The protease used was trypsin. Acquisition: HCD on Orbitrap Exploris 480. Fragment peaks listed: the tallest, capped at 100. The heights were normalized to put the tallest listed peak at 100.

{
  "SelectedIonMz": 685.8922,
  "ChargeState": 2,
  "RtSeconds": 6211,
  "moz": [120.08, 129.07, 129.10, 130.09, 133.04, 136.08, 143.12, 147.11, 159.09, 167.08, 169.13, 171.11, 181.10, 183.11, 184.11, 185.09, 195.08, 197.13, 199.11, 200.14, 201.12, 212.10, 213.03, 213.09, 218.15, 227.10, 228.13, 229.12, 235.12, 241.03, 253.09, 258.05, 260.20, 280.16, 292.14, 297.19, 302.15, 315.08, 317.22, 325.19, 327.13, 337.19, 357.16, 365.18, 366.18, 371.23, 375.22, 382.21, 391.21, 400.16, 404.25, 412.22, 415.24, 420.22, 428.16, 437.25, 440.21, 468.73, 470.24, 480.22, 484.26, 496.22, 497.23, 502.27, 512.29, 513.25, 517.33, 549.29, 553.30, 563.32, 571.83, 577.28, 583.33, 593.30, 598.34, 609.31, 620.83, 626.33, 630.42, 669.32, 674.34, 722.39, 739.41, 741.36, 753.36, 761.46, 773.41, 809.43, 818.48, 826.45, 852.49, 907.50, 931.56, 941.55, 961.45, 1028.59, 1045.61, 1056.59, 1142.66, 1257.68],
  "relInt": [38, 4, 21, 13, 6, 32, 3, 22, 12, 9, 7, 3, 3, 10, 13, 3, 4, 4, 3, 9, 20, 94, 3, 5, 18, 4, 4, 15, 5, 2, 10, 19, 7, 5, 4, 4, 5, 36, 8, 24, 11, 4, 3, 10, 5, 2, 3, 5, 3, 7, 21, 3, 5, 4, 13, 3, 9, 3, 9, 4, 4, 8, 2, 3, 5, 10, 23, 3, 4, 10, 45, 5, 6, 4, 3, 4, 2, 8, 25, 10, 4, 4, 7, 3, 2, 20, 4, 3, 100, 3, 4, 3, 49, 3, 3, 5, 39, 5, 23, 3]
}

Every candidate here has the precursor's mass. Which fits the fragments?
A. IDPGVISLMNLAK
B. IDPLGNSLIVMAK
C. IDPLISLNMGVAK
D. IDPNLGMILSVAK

D. b and y ions that find a matching peak: 7 for A, 8 for B, 8 for C and 17 for D.

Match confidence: secure
Fragment ions: y8 (818.48), int. PN (212.10), y9 (931.56), y11(2+) (571.83), y10 (1045.61), y6 (630.42), int. PNL (325.19), y5 (517.33), y11 (1142.66), y1 (147.11), y4 (404.25), y1-H2O (129.10), y7 (761.46), a2 (201.12), y2 (218.15), b2 (229.12), y1-NH3 (130.09), int. PN-CO (184.11), int. DPN (327.13), y11-NH3(2+) (563.32), int. PNLGM (513.25), y2-H2O (200.14), b4 (440.21), y3 (317.22), int. PNLGMI (626.33), int. LGM (302.15), y10-NH3 (1028.59), int. PNLG (382.21), int. DP (213.09), int. LGMI (415.24), int. NL (228.13), b5 (553.30), y12 (1257.68), a4 (412.22), b7 (741.36), int. DP-CO (185.09), int. LG (171.11), int. LG-CO (143.12), int. LSVA (371.23), y12-NH3(2+) (620.83)